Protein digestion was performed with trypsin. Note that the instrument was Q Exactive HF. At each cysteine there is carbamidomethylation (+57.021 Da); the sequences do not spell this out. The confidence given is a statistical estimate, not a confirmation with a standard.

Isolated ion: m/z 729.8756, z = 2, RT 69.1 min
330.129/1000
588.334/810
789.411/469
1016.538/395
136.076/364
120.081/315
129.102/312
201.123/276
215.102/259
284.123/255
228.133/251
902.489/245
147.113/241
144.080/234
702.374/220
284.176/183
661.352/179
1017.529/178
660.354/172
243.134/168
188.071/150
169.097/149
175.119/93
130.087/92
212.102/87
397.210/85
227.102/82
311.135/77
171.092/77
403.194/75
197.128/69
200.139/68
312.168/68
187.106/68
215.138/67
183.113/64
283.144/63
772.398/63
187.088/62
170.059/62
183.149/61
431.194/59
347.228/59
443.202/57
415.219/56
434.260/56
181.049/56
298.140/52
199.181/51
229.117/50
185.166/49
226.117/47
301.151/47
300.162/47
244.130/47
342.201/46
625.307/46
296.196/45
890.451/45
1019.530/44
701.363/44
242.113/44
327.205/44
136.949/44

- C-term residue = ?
  Lysine [K].

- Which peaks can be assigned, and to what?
  y1 (147.113); y3 (347.228); y4 (434.260); y6 (588.334); y7 (702.374); y8 (789.411); y9 (902.489); y10 (1016.538); b2 (215.102); b3 (330.129); y1-H2O (129.102); y1-NH3 (130.087); a2 (187.106); internal LS-H2O (183.113); internal IN-CO (200.139); internal LS (201.123); internal NP (212.102); internal IN (228.133); internal DI (229.117); internal PGS (242.113)

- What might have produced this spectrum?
  VDDINLSNPGSSIK, very high

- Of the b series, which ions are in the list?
  b2 and b3.

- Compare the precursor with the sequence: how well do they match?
  From the calculated m/z, 729.8754, an error of +0.3 ppm follows.